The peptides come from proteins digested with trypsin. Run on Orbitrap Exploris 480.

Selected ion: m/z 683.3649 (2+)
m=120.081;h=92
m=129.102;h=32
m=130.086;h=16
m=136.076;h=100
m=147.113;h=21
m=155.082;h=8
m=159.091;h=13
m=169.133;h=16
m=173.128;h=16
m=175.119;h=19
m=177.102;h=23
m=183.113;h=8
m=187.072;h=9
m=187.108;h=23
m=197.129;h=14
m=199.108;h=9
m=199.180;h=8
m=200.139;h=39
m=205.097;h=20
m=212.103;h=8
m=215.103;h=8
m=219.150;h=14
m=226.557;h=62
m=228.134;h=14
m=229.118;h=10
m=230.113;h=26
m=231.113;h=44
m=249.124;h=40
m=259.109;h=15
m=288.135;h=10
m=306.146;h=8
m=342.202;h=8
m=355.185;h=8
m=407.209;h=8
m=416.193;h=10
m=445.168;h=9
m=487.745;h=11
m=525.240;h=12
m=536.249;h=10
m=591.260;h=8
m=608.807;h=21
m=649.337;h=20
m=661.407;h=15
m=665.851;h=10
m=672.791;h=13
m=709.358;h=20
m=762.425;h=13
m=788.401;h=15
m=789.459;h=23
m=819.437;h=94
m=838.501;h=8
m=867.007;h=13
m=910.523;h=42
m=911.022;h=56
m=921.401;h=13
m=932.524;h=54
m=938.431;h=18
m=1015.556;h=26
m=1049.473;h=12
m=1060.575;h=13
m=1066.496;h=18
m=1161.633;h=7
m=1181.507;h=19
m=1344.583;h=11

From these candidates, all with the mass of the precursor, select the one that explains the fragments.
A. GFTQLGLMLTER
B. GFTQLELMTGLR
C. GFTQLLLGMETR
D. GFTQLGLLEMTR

D; GFTQLGLLEMTR.

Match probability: 99%
Annotation: {"imm F": 120.081, "y1": 175.119, "a2": 177.102, "b2": 205.097, "b3-H2O": 288.135, "b3": 306.146, "y3": 407.209, "b4-H2O": 416.193, "y4": 536.249, "y5": 649.337, "y6": 762.425, "y7": 819.437, "y8": 932.524, "y9": 1060.575, "y10": 1161.633}